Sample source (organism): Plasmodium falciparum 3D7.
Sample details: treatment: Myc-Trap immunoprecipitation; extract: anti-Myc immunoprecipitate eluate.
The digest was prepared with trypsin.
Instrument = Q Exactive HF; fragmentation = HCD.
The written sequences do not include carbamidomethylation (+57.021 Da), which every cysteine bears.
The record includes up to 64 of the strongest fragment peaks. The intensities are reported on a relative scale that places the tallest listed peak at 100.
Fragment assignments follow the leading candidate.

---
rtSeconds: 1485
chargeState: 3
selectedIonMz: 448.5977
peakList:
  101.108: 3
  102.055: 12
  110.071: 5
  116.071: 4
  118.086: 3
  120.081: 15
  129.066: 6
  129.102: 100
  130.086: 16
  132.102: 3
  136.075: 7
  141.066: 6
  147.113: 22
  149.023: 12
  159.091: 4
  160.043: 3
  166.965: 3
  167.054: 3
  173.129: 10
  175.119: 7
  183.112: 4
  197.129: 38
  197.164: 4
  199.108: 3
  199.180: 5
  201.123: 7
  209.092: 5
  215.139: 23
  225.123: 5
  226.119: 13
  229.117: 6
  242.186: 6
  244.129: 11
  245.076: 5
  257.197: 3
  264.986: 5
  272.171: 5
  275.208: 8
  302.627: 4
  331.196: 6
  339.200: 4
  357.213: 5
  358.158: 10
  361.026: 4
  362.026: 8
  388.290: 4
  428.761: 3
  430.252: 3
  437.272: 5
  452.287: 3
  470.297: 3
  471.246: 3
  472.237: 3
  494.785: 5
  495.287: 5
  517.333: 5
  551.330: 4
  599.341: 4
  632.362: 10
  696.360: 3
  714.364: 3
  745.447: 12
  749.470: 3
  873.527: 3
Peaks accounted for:
| m/z | ion |
|---|---|
| 147.113 | y1 |
| 275.208 | y2 |
| 388.290 | y3 |
| 517.333 | y4 |
| 632.362 | y5 |
| 745.447 | y6 |
| 437.272 | y7²⁺ |
| 494.785 | y8²⁺ |
| 551.330 | y9²⁺ |
| 471.246 | b4 |
| 599.341 | b5 |
| 129.102 | y1-H2O |
| 130.086 | y1-NH3 |
| 257.197 | y2-H2O |
| 428.761 | y7-NH3²⁺ |
| 225.123 | b2-H2O |
| 102.055 | a1 |
| 215.139 | a2 |
| 357.213 | internal LDK |
| 358.158 | internal LDE |
| 470.297 | internal LLDK |
| 472.237 | internal DKLD |
| 101.108 | imm K |
| 495.287 | y8²⁺+i |
Matches:
#1 ELLDKLDELKK	confident, 99%
Mods: none
Monoisotopic mass: 1342.7708 Da
Precursor mass error: +0.4 ppm
Matched intensity: 52%
Bond coverage: 9 of 10
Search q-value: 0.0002
Protein: 60S ribosomal protein L35, putative (PF3D7_1124900, Q8IIB4)
Protein positions: 16-26
Species: Plasmodium falciparum
Order not fixed by the main ion series: E1-L2